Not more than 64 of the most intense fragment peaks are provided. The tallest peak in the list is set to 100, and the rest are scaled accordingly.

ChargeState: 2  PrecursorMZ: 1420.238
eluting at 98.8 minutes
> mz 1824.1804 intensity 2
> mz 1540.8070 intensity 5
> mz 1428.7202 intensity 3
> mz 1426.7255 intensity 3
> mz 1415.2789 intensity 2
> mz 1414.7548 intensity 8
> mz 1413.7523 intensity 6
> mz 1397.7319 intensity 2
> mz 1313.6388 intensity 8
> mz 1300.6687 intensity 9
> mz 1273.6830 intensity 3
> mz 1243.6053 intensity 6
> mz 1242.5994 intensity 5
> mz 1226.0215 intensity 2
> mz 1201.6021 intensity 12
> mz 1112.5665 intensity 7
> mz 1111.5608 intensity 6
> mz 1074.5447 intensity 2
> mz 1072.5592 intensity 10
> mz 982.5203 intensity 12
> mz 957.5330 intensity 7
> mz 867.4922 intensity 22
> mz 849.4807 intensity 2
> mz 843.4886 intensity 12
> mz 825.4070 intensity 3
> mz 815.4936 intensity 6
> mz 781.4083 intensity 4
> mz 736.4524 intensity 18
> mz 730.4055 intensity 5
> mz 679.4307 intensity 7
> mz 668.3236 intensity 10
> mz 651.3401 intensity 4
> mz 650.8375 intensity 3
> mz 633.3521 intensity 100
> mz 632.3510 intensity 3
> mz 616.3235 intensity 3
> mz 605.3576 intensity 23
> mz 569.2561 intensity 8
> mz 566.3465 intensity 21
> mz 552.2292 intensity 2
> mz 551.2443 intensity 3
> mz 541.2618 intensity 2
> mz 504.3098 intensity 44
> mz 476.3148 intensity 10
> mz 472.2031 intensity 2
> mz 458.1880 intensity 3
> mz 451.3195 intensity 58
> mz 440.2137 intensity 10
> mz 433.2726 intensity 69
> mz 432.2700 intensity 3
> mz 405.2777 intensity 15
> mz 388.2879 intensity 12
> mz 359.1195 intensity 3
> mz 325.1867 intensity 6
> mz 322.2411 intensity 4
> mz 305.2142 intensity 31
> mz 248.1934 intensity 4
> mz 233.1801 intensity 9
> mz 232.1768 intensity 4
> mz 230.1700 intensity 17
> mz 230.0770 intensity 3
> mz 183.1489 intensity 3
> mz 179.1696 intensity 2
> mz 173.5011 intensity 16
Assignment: (tmtpro)-QAEPLNDEVLLAMEDMGLDK(tmtpro)
Confidence: 99%
Modifications: a TMTpro tag on the N-terminus and a TMTpro tag on K20 | Chemical formula: C110[13C]14H205N25[15N]4O41S2 | Theoretical neutral mass: 2838.4640 Da | Backbone bonds with an ion: 19 of 19
Annotation: 230.08: int ND, 305.21: intact tag, 325.19: int PLN, 359.12: int NDE, 405.28: a1, 433.27: b1, 440.21: int PLND, 451.32: y1, 458.19: int NDEV, 472.20: int LNDE, 476.31: a2, 504.31: b2, 566.35: y2, 569.26: int PLNDE, 605.36: a3, 616.32: b3-NH3, 633.35: b3, 668.32: int PLNDEV, 679.43: y3, 730.41: b4, 736.45: y4, 815.49: a5, 843.49: b5, 849.48: y5-H2O, 867.49: y5, 957.53: b6, 982.52: y6, 1072.56: b7, 1111.56: y7, 1112.57: y7 13C, 1201.60: b8, 1242.60: y8, 1243.61: y8 13C, 1300.67: b9, 1313.64: y9, 1413.75: b10, 1414.75: b10 13C, 1426.73: y10

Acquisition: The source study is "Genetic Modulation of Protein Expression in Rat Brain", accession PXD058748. The sample originates from Rattus norvegicus. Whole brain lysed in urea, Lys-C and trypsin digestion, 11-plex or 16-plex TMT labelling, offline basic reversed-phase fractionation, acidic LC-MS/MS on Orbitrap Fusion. Sample details: material: whole brain. Protease: trypsin. Tandem mass spectra were obtained on Orbitrap Fusion by means of HCD fragmentation.